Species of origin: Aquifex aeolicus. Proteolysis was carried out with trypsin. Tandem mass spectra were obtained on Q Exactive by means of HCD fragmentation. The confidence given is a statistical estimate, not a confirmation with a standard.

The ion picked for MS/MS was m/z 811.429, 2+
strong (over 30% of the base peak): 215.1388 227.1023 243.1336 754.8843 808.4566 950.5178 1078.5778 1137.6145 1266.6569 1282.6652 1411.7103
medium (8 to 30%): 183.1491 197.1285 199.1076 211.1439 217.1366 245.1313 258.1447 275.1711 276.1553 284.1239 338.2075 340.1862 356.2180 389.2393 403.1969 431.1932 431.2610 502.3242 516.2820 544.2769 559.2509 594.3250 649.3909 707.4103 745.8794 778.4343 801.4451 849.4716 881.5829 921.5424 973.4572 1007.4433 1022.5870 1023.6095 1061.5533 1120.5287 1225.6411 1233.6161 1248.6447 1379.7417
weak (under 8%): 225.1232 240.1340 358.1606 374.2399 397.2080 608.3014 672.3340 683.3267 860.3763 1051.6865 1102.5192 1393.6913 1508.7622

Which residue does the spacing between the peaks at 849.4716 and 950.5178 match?
gap=101.0462; residue=threonine (T); residue mass=101.0477

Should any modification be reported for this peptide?
No modification to report.

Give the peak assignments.
183.1491 (a2), 199.1076 (internal PE-CO), 211.1439 (b2), 215.1388 (internal LE-CO), 225.1232 (internal LE-H2O), 227.1023 (internal PE), 243.1336 (internal LE), 258.1447 (y2-H2O), 276.1553 (y2), 284.1239 (internal PEG), 338.2075 (internal LLE-H2O), 340.1862 (b3), 356.2180 (internal LLE), 389.2393 (y3), 397.2080 (b4), 431.1932 (internal PEGF), 502.3242 (y4), 516.2820 (a5), 544.2769 (b5), 559.2509 (internal PEGFQ), 649.3909 (y5), 672.3340 (b6), 745.8794 (y13-H2O^2+), 754.8843 (y13^2+), 778.4343 (y6), 849.4716 (y7), 950.5178 (y8), 973.4572 (b9), 1061.5533 (y9-NH3), 1078.5778 (y9), 1102.5192 (b10-H2O), 1120.5287 (b10), 1225.6411 (y10), 1233.6161 (b11), 1282.6652 (y11), 1393.6913 (y12-H2O), 1411.7103 (y12), 1508.7622 (y13)

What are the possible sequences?
- LPEGFQTAEFLLEK (99%)

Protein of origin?
Acetyl-coenzyme A carboxylase carboxyl transferase subunit beta (accD, O66754), residues 235 to 248.

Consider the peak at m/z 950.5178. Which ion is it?
m/z 950.5178 represents y8, namely the last 8 residues (TAEFLLEK), charge 1+.

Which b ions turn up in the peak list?
b2, b3, b4, b5, b6, b9, b10 and b11.

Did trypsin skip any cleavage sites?
None were missed.